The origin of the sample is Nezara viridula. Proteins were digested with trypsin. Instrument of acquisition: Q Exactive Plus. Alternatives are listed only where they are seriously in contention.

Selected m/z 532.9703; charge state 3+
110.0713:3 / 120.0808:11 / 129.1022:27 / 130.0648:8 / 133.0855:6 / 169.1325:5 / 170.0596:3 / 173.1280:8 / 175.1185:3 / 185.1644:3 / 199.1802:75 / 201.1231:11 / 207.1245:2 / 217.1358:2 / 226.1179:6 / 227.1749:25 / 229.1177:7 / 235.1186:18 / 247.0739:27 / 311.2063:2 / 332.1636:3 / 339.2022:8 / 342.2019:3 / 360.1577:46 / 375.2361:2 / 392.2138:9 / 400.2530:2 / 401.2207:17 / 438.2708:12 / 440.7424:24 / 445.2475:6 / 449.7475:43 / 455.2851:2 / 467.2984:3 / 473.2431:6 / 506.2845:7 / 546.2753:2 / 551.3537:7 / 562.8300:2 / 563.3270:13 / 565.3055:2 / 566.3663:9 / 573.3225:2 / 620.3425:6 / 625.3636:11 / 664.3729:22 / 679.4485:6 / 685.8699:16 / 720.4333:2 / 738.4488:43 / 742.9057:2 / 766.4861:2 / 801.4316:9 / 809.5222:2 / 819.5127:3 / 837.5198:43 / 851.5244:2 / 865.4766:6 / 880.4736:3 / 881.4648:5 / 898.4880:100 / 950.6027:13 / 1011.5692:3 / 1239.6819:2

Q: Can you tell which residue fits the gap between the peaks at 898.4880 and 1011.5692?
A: A gap of 113.0812 fits leucine or isoleucine (L/I), residue mass 113.0841.

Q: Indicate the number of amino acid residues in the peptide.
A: Residues: 14.

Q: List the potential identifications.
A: LLMDLLPHTAVFAR
Est. probability: 99%

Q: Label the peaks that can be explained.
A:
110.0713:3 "imm. H" / 120.0808:11 "imm. F" / 129.1022:27 "?" / 130.0648:8 "?" / 133.0855:6 "?" / 169.1325:5 "?" / 170.0596:3 "?" / 173.1280:8 "?" / 175.1185:3 "y1" / 185.1644:3 "?" / 199.1802:75 "a2" / 201.1231:11 "internal DL-CO" / 207.1245:2 "internal PH-CO" / 217.1358:2 "?" / 226.1179:6 "?" / 227.1749:25 "b2" / 229.1177:7 "internal DL" / 235.1186:18 "internal PH" / 247.0739:27 "internal MD" / 311.2063:2 "?" / 332.1636:3 "?" / 339.2022:8 "?" / 342.2019:3 "internal DLL" / 360.1577:46 "internal LMD" / 375.2361:2 "?" / 392.2138:9 "y7-H2O 2+" / 400.2530:2 "?" / 401.2207:17 "y7 2+" / 438.2708:12 "?" / 440.7424:24 "y8-H2O 2+" / 445.2475:6 "a4" / 449.7475:43 "y8 2+" / 455.2851:2 "?" / 467.2984:3 "?" / 473.2431:6 "b4" / 506.2845:7 "y9 2+" / 546.2753:2 "?" / 551.3537:7 "?" / 562.8300:2 "y10 2+" / 563.3270:13 "y5" / 565.3055:2 "?" / 566.3663:9 "?" / 573.3225:2 "?" / 620.3425:6 "y11 2+" / 625.3636:11 "?" / 664.3729:22 "y6" / 679.4485:6 "?" / 685.8699:16 "y12 2+" / 720.4333:2 "?" / 738.4488:43 "?" / 742.9057:2 "?" / 766.4861:2 "?" / 801.4316:9 "y7" / 809.5222:2 "?" / 819.5127:3 "?" / 837.5198:43 "?" / 851.5244:2 "?" / 865.4766:6 "?" / 880.4736:3 "y8-H2O" / 881.4648:5 "y8-NH3" / 898.4880:100 "y8" / 950.6027:13 "?" / 1011.5692:3 "y9" / 1239.6819:2 "y11"

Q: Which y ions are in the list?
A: y1, y5, y6, y7, y8, y9, y10, y11 and y12.

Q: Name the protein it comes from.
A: Cation-transporting ATPase (NEZAVI_LOCUS261, A0A9P0H1E2), residues 719 to 732.